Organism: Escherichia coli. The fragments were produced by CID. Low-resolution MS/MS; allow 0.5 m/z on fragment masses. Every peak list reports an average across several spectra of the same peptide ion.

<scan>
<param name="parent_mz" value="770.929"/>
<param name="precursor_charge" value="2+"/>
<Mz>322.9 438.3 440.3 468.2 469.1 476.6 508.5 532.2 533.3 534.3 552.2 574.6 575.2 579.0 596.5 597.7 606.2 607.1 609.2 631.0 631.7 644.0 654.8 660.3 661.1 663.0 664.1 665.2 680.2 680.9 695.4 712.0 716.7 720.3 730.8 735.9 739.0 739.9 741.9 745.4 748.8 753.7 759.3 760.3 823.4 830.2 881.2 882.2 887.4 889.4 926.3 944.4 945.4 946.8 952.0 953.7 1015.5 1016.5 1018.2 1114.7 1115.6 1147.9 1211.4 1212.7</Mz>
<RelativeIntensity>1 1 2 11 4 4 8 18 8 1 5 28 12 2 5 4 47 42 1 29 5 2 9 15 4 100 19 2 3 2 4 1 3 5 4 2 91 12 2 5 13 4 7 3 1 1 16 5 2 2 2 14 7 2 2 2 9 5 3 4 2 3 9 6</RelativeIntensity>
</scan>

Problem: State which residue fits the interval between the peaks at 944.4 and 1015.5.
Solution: Between the peaks lies a gap of 71.1, matching alanine (A), for which the residue mass is 71.0.

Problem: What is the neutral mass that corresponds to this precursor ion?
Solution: Multiplying (m/z − 1.00728) by 2 gives a neutral mass of 1539.843 Da.

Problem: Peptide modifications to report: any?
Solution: Yes, it is modified: oxidation on M14.

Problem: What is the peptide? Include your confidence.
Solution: TDIPVAGGAVKPLM(+15.99)R, 0.99

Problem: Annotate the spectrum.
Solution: y4 (532.2) | y5 (660.3) | y6 (759.3) | y9 (944.4) | y10 (1015.5) | y10++ (508.5) | y12 (1211.4) | y12++ (606.2) | y13++ (663.0) | y14++ (720.3) | y4 13C (533.3) | y6 13C (760.3) | y9 13C (945.4) | y10 13C (1016.5)

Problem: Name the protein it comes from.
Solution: Pyrimidine-specific ribonucleoside hydrolase RihA (rihA, P41409), residues 59 to 73.